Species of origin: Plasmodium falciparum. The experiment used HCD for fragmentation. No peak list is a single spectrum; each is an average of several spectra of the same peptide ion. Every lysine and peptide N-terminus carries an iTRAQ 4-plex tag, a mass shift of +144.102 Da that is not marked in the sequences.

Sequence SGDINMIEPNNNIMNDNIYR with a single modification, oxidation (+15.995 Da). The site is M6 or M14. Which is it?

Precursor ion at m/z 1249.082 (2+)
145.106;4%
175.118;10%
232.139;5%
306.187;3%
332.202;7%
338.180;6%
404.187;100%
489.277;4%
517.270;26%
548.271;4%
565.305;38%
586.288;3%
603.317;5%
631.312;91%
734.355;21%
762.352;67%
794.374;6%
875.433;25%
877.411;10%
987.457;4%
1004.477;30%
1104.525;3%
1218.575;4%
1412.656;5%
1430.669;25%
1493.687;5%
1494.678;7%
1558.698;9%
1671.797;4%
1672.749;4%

The site is M14, and the peptide is written SGDINMIEPNNNIM[Oxidation]NDNIYR. M14 fits b6+ at 762.352, b7+ at 875.433 and b8+ at 1004.477; the alternative, M6, fails to.

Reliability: firm
Peaks accounted for: cleaved tag = 145.106 | y1+ = 175.118 | b1+ = 232.139 | y2+ = 338.180 | b3+ = 404.187 | a4+ = 489.277 | b4+ = 517.270 | y4+ = 565.305 | a5+ = 603.317 | b5+ = 631.312 | a6+ = 734.355 | b6+ = 762.352 | y6+ = 794.374 | b7+ = 875.433 | y7-CH4SO+ = 877.411 | b8-NH3+ = 987.457 | b8+ = 1004.477 | y9-CH4SO+ = 1104.525 | y10-CH4SO+ = 1218.575 | y13-CH4SO+ = 1558.698 | y14-CH4SO+ = 1671.797